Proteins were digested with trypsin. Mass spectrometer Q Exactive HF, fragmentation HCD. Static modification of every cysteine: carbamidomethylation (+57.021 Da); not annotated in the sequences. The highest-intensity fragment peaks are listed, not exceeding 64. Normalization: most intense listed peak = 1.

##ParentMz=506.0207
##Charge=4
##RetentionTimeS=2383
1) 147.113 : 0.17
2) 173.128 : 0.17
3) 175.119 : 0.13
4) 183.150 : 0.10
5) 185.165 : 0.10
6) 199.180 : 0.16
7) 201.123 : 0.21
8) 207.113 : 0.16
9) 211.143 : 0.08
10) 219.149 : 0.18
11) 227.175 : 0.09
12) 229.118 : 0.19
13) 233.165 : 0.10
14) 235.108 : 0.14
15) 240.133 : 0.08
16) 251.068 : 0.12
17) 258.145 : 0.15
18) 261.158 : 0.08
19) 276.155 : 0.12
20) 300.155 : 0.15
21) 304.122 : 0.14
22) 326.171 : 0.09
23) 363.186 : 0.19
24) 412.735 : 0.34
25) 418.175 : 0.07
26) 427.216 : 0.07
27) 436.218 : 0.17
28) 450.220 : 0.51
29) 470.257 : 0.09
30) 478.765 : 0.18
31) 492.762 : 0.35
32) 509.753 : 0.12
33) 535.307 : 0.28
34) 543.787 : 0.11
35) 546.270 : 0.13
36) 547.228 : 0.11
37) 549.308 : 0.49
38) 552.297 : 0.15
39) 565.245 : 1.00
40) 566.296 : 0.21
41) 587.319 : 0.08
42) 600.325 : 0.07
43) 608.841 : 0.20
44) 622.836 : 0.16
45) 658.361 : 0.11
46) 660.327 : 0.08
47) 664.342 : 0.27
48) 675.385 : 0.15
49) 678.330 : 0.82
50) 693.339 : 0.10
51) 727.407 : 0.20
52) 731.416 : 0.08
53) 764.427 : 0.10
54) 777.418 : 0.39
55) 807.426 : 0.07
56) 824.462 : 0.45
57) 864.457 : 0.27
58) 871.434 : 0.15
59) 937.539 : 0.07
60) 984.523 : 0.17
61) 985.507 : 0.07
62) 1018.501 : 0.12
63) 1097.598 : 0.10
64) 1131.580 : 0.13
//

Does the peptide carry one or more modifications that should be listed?
No, none.

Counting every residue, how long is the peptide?
Residues: 17.

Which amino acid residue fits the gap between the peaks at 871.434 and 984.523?
Between the peaks lies a gap of 113.089, matching leucine or isoleucine (L/I), for which the residue mass is 113.084.

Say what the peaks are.
147.113 y1
276.155 y2
363.186 y3
450.220 y4
565.245 y5
678.330 y6
535.307 y14^3
418.175 b3
546.270 b4
871.434 b7
436.218 b7^2
984.523 b8
492.762 b8^2
1097.598 b9
549.308 b9^2
622.836 b10^2
258.145 y2-H2O
427.216 b7-H2O^2
777.418 b13-H2O^2
864.457 b15-H2O^2
183.150 int PL-CO
199.180 int II-CO
201.123 int LD-CO
211.143 int PL
227.175 int II
229.118 int LD
233.165 int IF-CO
261.158 int IF
326.171 int PLD

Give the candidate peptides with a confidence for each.
KCEKPLDIIFVLDSSEK
Estimated probability: 0.99

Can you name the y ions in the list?
y1, y2, y3, y4, y5, y6 and y14.

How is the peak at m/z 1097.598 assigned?
m/z 1097.598 corresponds to b9, i.e. the first 9 residues (KCEKPLDII), charge 1+.

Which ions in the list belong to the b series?
b3, b4, b7, b8, b9 and b10.

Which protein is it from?
VWFA domain-containing protein (pdam_00014940, A0A3M6US32, Pocillopora damicornis), residues 67 to 83 (not unique: other genes encoding it, 1).